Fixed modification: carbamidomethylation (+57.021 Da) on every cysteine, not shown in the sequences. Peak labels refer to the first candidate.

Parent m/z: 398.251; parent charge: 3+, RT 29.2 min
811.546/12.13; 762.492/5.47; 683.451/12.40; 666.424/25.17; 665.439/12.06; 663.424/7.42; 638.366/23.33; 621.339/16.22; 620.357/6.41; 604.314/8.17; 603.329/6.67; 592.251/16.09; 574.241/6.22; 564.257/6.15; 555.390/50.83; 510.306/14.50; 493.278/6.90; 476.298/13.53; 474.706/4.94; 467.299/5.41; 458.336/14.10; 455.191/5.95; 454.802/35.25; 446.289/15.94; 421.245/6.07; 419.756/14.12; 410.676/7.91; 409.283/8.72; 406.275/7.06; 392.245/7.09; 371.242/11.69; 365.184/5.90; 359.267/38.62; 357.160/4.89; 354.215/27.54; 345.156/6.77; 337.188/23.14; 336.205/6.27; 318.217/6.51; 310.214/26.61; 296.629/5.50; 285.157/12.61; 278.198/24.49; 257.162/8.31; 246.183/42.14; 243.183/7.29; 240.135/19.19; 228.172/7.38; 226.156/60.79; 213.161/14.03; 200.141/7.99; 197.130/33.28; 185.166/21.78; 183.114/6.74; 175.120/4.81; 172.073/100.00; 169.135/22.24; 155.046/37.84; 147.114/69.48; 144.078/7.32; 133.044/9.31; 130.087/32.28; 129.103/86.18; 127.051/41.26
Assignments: 129.103 y1-H2O, 130.087 y1-NH3, 144.078 a2, 147.114 y1, 155.046 b2-NH3, 169.135 internal-PV-CO, 172.073 b2, 185.166 internal-VI-CO, 197.130 internal-PV, 213.161 internal-VI, 226.156 internal-PK, 228.172 y2-H2O, 246.183 y2, 257.162 a3, 278.198 y5^2+, 285.157 b3, 310.214 internal-PVI, 354.215 internal-PKQ, 359.267 y3, 365.184 b4-NH3, 406.275 y7^2+, 409.283 internal-PVIV, 446.289 y8-NH3^2+, 454.802 y8^2+, 458.336 y4, 467.299 internal-LPKQ, 493.278 b5-NH3, 510.306 b5, 555.390 y5, 620.357 b6-H2O, 621.339 b6-NH3, 638.366 b6, 663.424 internal-PKQPVI, 666.424 y6-NH3, 683.451 y6, 811.546 y7
Assignment: GNLPKQPVIVK, probability 0.99
Mods: none
Formula: C55H97N15O14
Bonds covered: 9 of 10
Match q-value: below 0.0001
Source protein: Large ribosomal subunit protein uL15 (LOC113508582, A0A7E5X521)
Protein's organism: Trichoplusia ni
Neutral mass: 1191.731 Da
Stretches of unproven order: G1-N2

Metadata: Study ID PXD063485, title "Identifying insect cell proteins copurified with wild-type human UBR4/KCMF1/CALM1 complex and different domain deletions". Species of origin: Trichoplusia ni. Sample conditions: strain: High Five cells; material: purified recombinant human UBR4/KCMF1/CALM1 complex with copurified insect proteins; extract: HisTrap affinity and size-exclusion purification. The digesting enzyme was trypsin. The peptide ions were fragmented by HCD; the mass spectrometer was Orbitrap Exploris 480.